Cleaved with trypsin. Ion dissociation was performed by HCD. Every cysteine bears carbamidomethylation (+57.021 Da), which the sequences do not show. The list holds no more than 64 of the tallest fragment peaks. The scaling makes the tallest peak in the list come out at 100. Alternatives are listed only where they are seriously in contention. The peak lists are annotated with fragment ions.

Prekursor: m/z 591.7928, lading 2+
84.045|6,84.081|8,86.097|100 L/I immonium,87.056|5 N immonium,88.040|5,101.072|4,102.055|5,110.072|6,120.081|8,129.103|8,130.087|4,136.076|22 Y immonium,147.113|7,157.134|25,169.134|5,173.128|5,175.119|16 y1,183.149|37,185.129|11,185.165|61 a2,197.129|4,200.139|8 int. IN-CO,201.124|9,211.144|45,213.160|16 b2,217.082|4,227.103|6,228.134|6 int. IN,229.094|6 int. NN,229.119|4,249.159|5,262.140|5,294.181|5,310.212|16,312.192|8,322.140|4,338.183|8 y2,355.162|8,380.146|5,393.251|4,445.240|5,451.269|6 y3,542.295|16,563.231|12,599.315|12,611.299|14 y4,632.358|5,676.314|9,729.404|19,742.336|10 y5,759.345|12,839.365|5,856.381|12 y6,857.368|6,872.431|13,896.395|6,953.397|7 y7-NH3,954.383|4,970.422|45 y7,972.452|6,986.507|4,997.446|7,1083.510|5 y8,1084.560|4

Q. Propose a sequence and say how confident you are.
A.
#1 VINNMCIYR (confident)

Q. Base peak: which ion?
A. m/z 86.097 represents L/I immonium, namely the immonium ion of leucine or isoleucine.

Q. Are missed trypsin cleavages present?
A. Missed cleavages: none.

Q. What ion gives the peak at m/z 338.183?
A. The ion y2 accounts for m/z 338.183: the last 2 residues (YR), charge 1+.